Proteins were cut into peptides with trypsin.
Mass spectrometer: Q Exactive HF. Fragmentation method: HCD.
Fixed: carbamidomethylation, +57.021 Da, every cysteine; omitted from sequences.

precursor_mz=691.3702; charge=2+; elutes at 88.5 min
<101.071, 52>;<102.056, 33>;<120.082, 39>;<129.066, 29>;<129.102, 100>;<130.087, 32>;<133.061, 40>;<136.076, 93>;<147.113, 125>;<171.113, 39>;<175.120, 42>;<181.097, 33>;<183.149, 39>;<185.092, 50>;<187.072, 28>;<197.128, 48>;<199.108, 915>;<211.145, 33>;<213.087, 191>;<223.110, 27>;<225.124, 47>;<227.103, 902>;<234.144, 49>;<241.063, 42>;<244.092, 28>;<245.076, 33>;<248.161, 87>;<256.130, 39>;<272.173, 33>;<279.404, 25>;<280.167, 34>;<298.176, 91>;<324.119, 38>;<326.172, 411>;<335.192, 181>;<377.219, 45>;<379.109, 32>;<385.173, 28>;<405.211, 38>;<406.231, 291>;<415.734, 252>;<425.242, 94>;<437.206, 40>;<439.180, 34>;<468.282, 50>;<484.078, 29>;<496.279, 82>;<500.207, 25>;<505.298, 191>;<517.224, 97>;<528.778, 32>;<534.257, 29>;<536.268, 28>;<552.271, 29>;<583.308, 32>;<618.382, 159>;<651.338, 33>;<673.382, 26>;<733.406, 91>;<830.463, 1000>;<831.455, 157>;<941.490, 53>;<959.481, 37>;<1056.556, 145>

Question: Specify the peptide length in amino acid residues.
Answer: It has 13 residues.

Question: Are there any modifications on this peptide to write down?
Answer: Yes, modified as follows: cyclisation to pyroglutamate on the N-terminus.

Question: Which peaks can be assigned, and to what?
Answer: y8 (830.463), internal TP (199.108), internal PE (227.103), b3 (326.172), y4 (406.231), y8^2 (415.734), y5 (505.298), internal PD (213.087), y3 (335.192), y6 (618.382), y10 (1056.556), y1 (147.113), y1-18 (129.102), internal PDIV (425.242), a3 (298.176), y7 (733.406), y2 (248.161), internal PDIVA (496.279), y9-18 (941.490), imm(Q) (101.071), internal PD-28 (185.092), a2 (197.128), b2 (225.124), internal VA (171.113), b4-18 (405.211), b9-17 (959.481), internal PEPD (439.180), imm(E) (102.056), internal TP-18 (181.097), internal PEPDIV (651.338), y1-17 (130.087), y10^2 (528.778), internal PDIVAS (583.308), b5 (552.271), b5-18 (534.257)

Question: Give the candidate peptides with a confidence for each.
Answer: (pyro)-QLTPEPDIVASTK
Certainty: firm, 99%

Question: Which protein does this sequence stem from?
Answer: WD repeat-containing protein 44 (WDR44, A0ABI7VVF5), residues 216 to 228.

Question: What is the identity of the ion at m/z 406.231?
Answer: The peak at m/z 406.231 comes from y4, that is, the last 4 residues (ASTK), charge 1+.

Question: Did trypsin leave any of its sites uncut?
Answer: No.

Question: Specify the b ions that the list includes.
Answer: b2, b3 and b5.